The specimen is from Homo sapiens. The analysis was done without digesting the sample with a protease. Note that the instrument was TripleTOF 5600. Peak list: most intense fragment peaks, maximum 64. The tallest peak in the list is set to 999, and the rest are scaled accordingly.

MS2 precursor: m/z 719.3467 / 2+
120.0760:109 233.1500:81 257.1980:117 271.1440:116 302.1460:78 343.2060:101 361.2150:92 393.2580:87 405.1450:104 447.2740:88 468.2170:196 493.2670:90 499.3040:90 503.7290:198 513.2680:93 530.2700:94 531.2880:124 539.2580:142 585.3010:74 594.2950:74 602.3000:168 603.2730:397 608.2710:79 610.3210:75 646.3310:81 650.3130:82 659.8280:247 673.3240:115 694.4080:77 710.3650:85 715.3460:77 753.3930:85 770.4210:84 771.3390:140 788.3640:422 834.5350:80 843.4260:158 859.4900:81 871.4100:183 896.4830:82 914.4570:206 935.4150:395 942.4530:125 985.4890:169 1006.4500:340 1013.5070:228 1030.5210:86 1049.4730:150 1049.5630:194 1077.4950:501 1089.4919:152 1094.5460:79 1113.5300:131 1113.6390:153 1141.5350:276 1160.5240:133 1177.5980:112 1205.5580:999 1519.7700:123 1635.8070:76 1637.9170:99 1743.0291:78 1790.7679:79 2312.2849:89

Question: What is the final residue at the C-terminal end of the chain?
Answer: Threonine, T.

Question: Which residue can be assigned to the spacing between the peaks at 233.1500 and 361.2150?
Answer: Observed 128.0650, residue mass 128.0586, matched to glutamine (Q).

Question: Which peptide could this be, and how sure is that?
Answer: RSWTAADM[Oxidation]AAQIT (confidence 0.99)

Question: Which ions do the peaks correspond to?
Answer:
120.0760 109 none
233.1500 81 y2
257.1980 117 none
271.1440 116 int AAQ
302.1460 78 none
343.2060 101 y3-H2O
361.2150 92 y3
393.2580 87 none
405.1450 104 int AADM[Oxidation]
447.2740 88 none
468.2170 196 b8++
493.2670 90 none
499.3040 90 none
503.7290 198 b9++
513.2680 93 b4-H2O
530.2700 94 none
531.2880 124 b4
539.2580 142 b10++
585.3010 74 b5-NH3
594.2950 74 b11-H2O++
602.3000 168 b5
603.2730 397 b11++
608.2710 79 none
610.3210 75 none
646.3310 81 none
650.3130 82 y6
659.8280 247 b12++
673.3240 115 b6
694.4080 77 none
710.3650 85 precursor-H2O++
715.3460 77 none
753.3930 85 none
770.4210 84 none
771.3390 140 b7-NH3
788.3640 422 b7
834.5350 80 none
843.4260 158 y9-CH4SO
859.4900 81 none
871.4100 183 b8-CH4SO
896.4830 82 none
914.4570 206 none
935.4150 395 b8
942.4530 125 b9-CH4SO
985.4890 169 none
1006.4500 340 b9
1013.5070 228 none
1030.5210 86 none
1049.4730 150 none
1049.5630 194 none
1077.4950 501 b10
1089.4919 152 none
1094.5460 79 none
1113.5300 131 none
1113.6390 153 none
1141.5350 276 b11-CH4SO
1160.5240 133 none
1177.5980 112 none
1205.5580 999 b11
1519.7700 123 none
1635.8070 76 none
1637.9170 99 none
1743.0291 78 none
1790.7679 79 none
2312.2849 89 none

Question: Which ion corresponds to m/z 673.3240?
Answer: m/z 673.3240 is b6: the first 6 residues (RSWTAA), charge 1+.

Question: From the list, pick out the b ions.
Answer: b4, b5, b6, b7, b8, b9, b10, b11 and b12.